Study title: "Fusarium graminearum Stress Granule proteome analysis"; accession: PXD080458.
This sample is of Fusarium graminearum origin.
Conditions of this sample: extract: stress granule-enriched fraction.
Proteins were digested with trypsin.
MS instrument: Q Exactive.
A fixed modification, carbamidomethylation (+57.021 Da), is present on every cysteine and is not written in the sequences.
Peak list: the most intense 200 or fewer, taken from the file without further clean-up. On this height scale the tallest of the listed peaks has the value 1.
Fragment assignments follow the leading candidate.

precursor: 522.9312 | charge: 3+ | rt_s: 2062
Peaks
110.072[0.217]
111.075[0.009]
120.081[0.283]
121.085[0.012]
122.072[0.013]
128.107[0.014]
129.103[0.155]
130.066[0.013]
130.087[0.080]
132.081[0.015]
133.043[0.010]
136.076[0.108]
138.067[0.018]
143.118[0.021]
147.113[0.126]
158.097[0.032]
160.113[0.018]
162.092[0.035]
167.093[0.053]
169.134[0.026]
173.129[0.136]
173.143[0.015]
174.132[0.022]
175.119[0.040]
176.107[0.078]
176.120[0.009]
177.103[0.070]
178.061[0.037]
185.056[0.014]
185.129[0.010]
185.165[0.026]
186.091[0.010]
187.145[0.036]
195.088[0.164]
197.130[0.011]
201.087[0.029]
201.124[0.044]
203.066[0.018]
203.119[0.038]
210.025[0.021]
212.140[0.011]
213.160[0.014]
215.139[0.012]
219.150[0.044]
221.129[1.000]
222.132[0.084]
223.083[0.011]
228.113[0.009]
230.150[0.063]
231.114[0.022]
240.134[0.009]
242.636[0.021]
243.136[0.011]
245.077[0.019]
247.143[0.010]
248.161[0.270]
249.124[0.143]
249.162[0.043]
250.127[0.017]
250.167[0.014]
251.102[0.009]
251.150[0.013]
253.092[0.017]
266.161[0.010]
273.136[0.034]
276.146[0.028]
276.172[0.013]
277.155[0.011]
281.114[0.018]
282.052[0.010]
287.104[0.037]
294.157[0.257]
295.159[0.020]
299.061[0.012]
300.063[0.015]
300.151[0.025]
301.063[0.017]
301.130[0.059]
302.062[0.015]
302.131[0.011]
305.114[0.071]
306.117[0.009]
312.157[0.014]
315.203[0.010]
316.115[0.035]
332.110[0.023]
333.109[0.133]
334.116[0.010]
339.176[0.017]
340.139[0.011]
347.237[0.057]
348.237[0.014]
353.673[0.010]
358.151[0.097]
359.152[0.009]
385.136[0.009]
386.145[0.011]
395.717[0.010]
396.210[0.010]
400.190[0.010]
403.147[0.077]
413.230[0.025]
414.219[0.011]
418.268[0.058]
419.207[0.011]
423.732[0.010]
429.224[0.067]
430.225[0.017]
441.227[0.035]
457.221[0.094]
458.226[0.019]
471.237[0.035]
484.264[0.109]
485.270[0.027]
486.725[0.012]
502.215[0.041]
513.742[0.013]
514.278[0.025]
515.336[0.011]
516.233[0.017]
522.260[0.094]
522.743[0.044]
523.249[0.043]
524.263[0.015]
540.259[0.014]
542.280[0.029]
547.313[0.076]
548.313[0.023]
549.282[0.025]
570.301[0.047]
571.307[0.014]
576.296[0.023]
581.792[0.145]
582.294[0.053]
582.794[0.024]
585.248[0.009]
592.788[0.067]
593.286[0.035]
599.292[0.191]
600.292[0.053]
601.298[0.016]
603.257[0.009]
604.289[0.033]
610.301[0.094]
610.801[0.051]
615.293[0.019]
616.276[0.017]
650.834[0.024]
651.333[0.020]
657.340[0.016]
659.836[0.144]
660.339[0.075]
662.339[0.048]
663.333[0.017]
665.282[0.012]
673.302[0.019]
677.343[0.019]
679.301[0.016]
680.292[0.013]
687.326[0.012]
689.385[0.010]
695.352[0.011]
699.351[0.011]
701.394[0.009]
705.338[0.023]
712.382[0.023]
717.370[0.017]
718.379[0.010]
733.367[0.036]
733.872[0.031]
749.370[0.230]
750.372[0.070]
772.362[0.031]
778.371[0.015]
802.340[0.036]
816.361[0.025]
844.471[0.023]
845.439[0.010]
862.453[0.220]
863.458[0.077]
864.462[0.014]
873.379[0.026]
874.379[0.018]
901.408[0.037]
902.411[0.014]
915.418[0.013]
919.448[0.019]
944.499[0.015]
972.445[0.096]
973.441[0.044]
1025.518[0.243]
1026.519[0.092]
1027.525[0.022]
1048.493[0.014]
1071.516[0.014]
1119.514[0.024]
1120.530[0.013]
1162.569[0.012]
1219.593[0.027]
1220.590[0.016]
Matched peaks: 147.113 (y1 +K), 248.161 (y2 +T), 418.268 (y4 +AV), 547.313 (y5 +E), 662.339 (y6 +D), 749.370 (y7 +S), 862.453 (y8 +I), 1025.518 (y9 +Y), 1162.569 (y10 +H), 581.792 (y10^2+), 1219.593 (y11 +G), 610.301 (y11^2+), 659.836 (y12^2+ +V), 733.367 (y13^2+ +F), 249.124 (b2 +TF), 705.338 (b6), 129.103 (y1-H2O), 130.087 (y1-NH3), 230.150 (y2-H2O), 201.124 (y4-NH3^2+), 650.834 (y12-H2O^2+), 231.114 (b2-H2O), 687.326 (b6-H2O), 221.129 (a2), 677.343 (a6), 167.093 (GH-CO internal), 185.056 (SD-H2O internal), 195.088 (GH internal), 201.087 (EA internal), 203.066 (SD internal), 219.150 (FV-CO internal), 245.077 (DE internal), 247.143 (FV internal), 249.162 (YI-CO internal), 273.136 (HY-CO internal), 277.155 (YI internal), 294.157 (VGH internal), 301.130 (HY internal), 316.115 (DEA internal), 332.110 (SDE internal), 358.151 (GHY internal), 403.147 (SDEA internal), 441.227 (FVGH internal), 457.221 (VGHY internal), 471.237 (GHYI internal), 110.072 (imm(H)), 120.081 (imm(F)), 136.076 (imm(Y)), 111.075 (imm(H) isotope), 121.085 (imm(F) isotope), 222.132 (a2 isotope), 250.127 (b2 isotope), 250.167 (YI-CO internal isotope), 295.159 (VGH internal isotope), 302.131 (HY internal isotope), 359.152 (GHY internal isotope), 458.226 (VGHY internal isotope), 548.313 (y5 isotope), 582.294 (y10^2+ isotope), 582.794 (y10^2+ 2nd isotope), 610.801 (y11^2+ isotope), 651.333 (y12-H2O^2+ isotope), 660.339 (y12^2+ isotope), 733.872 (y13^2+ isotope), 750.372 (y7 isotope), 863.458 (y8 isotope), 864.462 (y8 2nd isotope), 1026.519 (y9 isotope), 1027.525 (y9 2nd isotope), 1220.590 (y11 isotope)
Leading candidate: TFVGHYISDEAVTK
ID confidence: 99%
Modified residues: none
Elemental formula: C71H107N17O23
Calculated mass: 1565.7726 Da
Precursor mass error: -0.5 ppm
Explained intensity: 63%
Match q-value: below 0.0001
From protein: C-22 sterol desaturase ERG5A (ERG5A, I1RE80)
Residues: 217-230
Taxon: Gibberella zeae
Precursor neutral mass: 1565.772 Da